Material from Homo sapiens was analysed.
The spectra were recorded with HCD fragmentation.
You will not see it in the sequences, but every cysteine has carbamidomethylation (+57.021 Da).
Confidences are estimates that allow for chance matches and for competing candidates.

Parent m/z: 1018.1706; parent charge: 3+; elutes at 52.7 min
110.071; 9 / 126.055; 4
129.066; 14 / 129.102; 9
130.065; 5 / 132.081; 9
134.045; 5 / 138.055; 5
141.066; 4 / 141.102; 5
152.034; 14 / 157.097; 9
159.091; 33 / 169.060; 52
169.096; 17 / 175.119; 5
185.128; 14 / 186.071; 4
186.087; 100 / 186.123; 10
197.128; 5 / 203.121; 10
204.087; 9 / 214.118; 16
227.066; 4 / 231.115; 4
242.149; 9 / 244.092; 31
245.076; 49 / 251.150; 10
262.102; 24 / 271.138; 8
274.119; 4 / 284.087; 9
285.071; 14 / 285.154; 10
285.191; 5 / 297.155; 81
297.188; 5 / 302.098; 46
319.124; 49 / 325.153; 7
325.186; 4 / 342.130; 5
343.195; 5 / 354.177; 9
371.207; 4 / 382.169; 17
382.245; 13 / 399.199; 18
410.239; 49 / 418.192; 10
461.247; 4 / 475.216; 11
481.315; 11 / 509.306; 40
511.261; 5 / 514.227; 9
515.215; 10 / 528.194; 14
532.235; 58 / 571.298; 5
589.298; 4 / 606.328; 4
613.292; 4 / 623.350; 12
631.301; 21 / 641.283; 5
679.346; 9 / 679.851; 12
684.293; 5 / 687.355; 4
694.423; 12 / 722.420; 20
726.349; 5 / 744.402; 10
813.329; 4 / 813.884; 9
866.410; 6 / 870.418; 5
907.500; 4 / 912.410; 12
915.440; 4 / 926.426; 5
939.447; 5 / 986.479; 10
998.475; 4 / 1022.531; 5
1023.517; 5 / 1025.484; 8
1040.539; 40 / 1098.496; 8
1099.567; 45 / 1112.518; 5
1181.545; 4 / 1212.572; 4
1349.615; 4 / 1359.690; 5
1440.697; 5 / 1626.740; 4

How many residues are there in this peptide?
Number of residues: 29.

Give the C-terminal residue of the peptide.
D (aspartate).

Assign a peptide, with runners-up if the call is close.
LAASWWVERPEDGELSSVPAQLVGGVGQD (confident)

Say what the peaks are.
134.05 is y1; 262.10 is y2; 319.12 is y3; 418.19 is y4; 475.22 is y5; 532.24 is y6; 631.30 is y7; 744.40 is y8; 1040.54 is y11; 185.13 is b2; 343.20 is b4; 1099.57 is b9; 1440.70 is b12; 1626.74 is b14; 813.88 is b14²⁺; 870.42 is b15²⁺; 244.09 is y2-H2O; 245.08 is y2-NH3; 302.10 is y3-NH3; 514.23 is y6-H2O; 515.22 is y6-NH3; 613.29 is y7-H2O; 1022.53 is y11-H2O; 1023.52 is y11-NH3; 325.19 is b4-H2O; 511.26 is b5-H2O; 998.48 is b18-NH3²⁺; 214.12 is int. VGG; 271.14 is int. GGVG; 285.15 is int. VGQ; 297.16 is int. PAQ; 342.13 is int. PED; 410.24 is int. PAQL; 509.31 is int. PAQLV; 528.19 is int. PEDGE; 571.30 is int. WVER; 159.09 is imm. W

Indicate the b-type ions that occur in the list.
b2, b4, b9, b12, b14 and b15.

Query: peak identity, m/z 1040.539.
m/z 1040.539 is due to y11, that is, the last 11 residues (PAQLVGGVGQD), charge 1+.

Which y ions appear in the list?
y1, y2, y3, y4, y5, y6, y7, y8 and y11.